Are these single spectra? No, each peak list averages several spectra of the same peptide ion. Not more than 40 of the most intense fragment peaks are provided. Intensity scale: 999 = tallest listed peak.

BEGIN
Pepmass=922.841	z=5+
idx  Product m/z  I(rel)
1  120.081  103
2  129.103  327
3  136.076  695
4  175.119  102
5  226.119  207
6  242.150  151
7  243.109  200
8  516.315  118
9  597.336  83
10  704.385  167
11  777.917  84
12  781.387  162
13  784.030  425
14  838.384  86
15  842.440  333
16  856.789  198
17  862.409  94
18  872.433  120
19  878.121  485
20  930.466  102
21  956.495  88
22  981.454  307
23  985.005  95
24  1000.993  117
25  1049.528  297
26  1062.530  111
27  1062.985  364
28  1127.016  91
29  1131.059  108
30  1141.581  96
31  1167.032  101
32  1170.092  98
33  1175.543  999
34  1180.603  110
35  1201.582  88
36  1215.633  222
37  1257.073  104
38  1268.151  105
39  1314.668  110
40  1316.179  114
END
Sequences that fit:
- VKPIRDENGLAVDFEIDGEYPQYGNNDERVDSIAC(cam)DLVER | high
Modifications: carbamidomethylation on C35
Backbone bonds with an ion: 16 of 39
Protein: PFL-like enzyme TdcE (tdcE, P42632)
Position in protein: 549-588
Taxon: Escherichia coli
Order taken from the database: V1-A11, V12-D13, I16-D17, G24-D27, E28-D31, S32-I33, A34-D36, L37-E39
Assignments: 120.081 = imm F; 136.076 = imm Y; 175.119 = y1; 226.119 = internal PQ; 242.150 = internal GLA; 516.315 = y4; 597.336 = b11²⁺; 704.385 = b13²⁺; 777.917 = b14²⁺; 781.387 = y13²⁺; 784.030 = y20³⁺; 838.384 = y21³⁺; 842.440 = b15²⁺; 862.409 = y7; 956.495 = b17²⁺; 981.454 = y17²⁺; 985.005 = b18²⁺; 1049.528 = b19²⁺; 1062.530 = y9; 1062.985 = y18²⁺; 1127.016 = y19²⁺; 1131.059 = b20²⁺; 1167.032 = y20-NH3²⁺; 1175.543 = y20²⁺; 1257.073 = y21²⁺

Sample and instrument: Organism of origin: Escherichia coli. Ion dissociation was performed by HCD.